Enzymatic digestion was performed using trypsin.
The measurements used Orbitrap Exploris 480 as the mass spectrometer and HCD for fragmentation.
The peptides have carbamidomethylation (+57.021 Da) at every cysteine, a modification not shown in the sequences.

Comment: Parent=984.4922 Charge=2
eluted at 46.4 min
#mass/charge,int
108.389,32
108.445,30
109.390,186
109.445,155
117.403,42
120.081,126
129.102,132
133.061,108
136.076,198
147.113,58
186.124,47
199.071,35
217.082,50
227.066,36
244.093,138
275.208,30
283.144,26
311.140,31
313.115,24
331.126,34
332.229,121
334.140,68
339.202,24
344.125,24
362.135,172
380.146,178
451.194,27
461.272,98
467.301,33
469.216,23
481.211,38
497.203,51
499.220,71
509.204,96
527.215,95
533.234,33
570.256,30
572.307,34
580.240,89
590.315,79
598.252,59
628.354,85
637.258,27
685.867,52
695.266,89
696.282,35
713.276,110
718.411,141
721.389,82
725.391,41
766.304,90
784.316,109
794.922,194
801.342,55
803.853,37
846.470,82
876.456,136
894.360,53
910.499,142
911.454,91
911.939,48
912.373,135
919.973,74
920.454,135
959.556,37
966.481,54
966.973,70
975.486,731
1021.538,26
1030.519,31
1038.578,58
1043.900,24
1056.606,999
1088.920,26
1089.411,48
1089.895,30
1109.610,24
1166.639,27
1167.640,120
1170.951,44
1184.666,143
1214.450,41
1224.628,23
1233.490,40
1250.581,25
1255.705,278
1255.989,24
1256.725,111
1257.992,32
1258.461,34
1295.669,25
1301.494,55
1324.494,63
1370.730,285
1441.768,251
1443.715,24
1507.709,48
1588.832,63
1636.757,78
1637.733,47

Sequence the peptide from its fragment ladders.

The precursor at m/z 984.4922, charge 2+, has a neutral mass of 1966.970 Da.

Here is the y series, read from the C-terminus and starting from water plus a proton (19.018):
y1 147.113: +128.095 = K
y2 275.208: +128.095 = K
y3 332.229: +57.021 = G
y4 461.272: +129.043 = E
y5 590.315: +129.043 = E
y6 718.411: +128.096 = K
y7 846.470: +128.059 = Q
y8 959.556: +113.086 = L/I
y9 1056.606: +97.050 = P
y10 1184.666: +128.060 = Q
y11 1255.705: +71.039 = A
y12 1370.730: +115.025 = D
y13 1441.768: +71.038 = A
y14 1588.832: +147.064 = F
Final y -> MH+: 379.15 = unidentified residues

Series: b; read from: N-terminus; start: a proton (1.007):
b2 217.082: +216.075 = maybe D + T, or E + S; order not shown
b3 380.146: +163.064 = Y
b4 527.215: +147.069 = F
b5 598.252: +71.037 = A
b6 713.276: +115.024 = D
b7 784.316: +71.040 = A
b8 912.373: +128.057 = Q
b? 1250.581: +338.208 = unidentified residues
b? 1507.709: +257.128 = maybe A + W, or E + K; order not shown
b? 1636.757: +129.048 = E
Subtracting water and the last b ion from MH+: 313.21 = unidentified residues

These steps get as far as [216.075 Da]YFADAQPLQKEEGKK, leaving the gaps open. L is written for L/I.

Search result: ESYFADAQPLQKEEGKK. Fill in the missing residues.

216.075: ES, 216.075 by calculation
Its calculated mass is 1966.964 Da, and the precursor gives 1966.970.

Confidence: 99%
Identified fragments: 1056.61: y9+, 975.49: p-H2O++, 1370.73: y12+, 1255.71: y11+, 1441.77: y13+, 136.08: imm. Y, 794.92: y14++, 380.15: b3+, 362.14: b3-H2O+, 1184.67: y10+, 718.41: y6+, 876.46: y15++, 912.37: b8+, 129.10: y1-H2O+, 120.08: imm. F, 332.23: y3+, 1167.64: y10-NH3+, 713.28: b6+, 784.32: b7+, 461.27: y4+, 509.20: b4-H2O+, 527.22: b4+, 766.30: b7-H2O+, 580.24: b5-H2O+, 695.27: b6-H2O+, 628.35: y11++, 721.39: y13++, 846.47: y7+, 590.32: y5+, 1636.76: b14+, 919.97: y16++, 499.22: a4+, 334.14: internal-FAD, 1588.83: y14+, 598.25: b5+, 147.11: y1+, 894.36: b8-H2O+, 685.87: y12++, 497.20: internal-YFAD, 217.08: b2+, 1507.71: b13+, 186.12: internal-GK, 959.56: y8+, 199.07: b2-H2O+, 572.31: y5-H2O+, 467.30: internal-PLQK, 311.14: internal-YF, 275.21: y2+, 570.26: a5+, 283.14: internal-YF-CO, 1250.58: b11+, 339.20: internal-QPL